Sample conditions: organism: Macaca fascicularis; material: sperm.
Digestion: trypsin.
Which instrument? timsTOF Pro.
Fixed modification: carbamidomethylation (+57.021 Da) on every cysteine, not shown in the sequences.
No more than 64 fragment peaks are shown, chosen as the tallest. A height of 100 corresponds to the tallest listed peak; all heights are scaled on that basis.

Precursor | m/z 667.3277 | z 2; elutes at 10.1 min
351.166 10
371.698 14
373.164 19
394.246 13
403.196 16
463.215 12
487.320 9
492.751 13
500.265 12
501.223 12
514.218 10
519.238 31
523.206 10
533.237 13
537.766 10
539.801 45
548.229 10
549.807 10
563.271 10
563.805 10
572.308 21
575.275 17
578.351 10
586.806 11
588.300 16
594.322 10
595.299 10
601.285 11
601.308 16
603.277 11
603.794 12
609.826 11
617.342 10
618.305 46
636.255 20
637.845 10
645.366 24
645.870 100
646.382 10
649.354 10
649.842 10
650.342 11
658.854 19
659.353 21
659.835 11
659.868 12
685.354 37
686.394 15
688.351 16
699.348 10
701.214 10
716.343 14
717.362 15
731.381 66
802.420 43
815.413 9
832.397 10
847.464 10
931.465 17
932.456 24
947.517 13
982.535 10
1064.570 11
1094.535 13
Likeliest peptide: (pyro)-EKYEAIVEENK [low]
Precursor neutral mass: 1332.641 Da
Explained peaks: y3-17 at 373.16; b3 at 403.20; y4-18 at 501.22; b4-18 at 514.22; y4 at 519.24; a5 at 575.28; y5-17 at 601.29; b5 at 603.28; y5 at 618.31; b6 at 716.34; y6 at 731.38; y7 at 802.42; b7 at 815.41; y8 at 931.47; y9 at 1094.54